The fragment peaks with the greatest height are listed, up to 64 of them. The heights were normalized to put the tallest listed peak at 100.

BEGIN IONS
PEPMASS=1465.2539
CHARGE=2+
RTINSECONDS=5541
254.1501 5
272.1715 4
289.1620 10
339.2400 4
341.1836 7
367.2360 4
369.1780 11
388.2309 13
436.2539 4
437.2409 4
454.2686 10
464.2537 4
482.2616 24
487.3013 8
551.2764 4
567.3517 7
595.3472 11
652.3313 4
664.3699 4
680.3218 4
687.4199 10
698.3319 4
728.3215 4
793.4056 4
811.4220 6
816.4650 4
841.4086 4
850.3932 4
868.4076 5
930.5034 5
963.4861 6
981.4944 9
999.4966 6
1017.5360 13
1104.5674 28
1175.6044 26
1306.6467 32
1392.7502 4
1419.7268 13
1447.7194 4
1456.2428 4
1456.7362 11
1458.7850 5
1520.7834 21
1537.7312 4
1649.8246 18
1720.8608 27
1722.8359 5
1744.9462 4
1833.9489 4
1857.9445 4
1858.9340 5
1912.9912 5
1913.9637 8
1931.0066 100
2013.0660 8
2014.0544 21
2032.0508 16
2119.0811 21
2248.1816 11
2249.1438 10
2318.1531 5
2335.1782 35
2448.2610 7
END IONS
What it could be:
#1 IDGPVISESTPIAETIMASSNESLVVNR	99%
Monoisotopic mass: 2928.4750 Da | Mass error: +6.2 ppm | Intensity explained: 81% | Bond coverage: 20 of 27 | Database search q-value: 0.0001 | Source protein: Lamina-associated polypeptide 2, isoforms beta/gamma (TMPO, P42167)
Matched peaks: 1931.0066 -> y18, 2335.1782 -> y22, 1306.6467 -> y12, 1104.5674 -> y10, 1720.8608 -> y16, 1175.6044 -> y11, 482.2616 -> b5, 2014.0544 -> y19-H2O, 1520.7834 -> y14, 2119.0811 -> y20, 1649.8246 -> y15, 2032.0508 -> y19, 1419.7268 -> y13, 1017.5360 -> y9, 388.2309 -> y3, 1456.7362 -> p-NH3++, 369.1780 -> int(DGPV), 595.3472 -> b6, 687.4199 -> y6, 289.1620 -> y2, 454.2686 -> a5, 981.4944 -> b10-H2O, 487.3013 -> y4, 1913.9637 -> y18-NH3, 2448.2610 -> y23, 567.3517 -> a6, 999.4966 -> b10, 811.4220 -> b8, 930.5034 -> y8, 254.1501 -> int(GPV), 2318.1531 -> y22-NH3, 464.2537 -> b5-H2O, 793.4056 -> b8-H2O, 1456.2428 -> p-H2O++, 664.3699 -> b7-H2O, 816.4650 -> y7, 367.2360 -> int(GPVI), 1833.9489 -> y17

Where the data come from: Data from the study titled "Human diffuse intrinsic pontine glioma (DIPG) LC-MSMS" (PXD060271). The sample material stems from Homo sapiens. Whole cell lysates pulled down with anti-Flag affinity gel; eluates run on SDS-PAGE, Coomassie-stained, all bands excised and in-gel digested; LC-MS/MS on Q Exactive HF; proteins searched against human UniProt at 1% FDR. Conditions of this sample: material: cells; extract: anti-Flag immunoprecipitation. Enzymatic digestion was performed using trypsin. Instrument and fragmentation method: Q Exactive HF, HCD.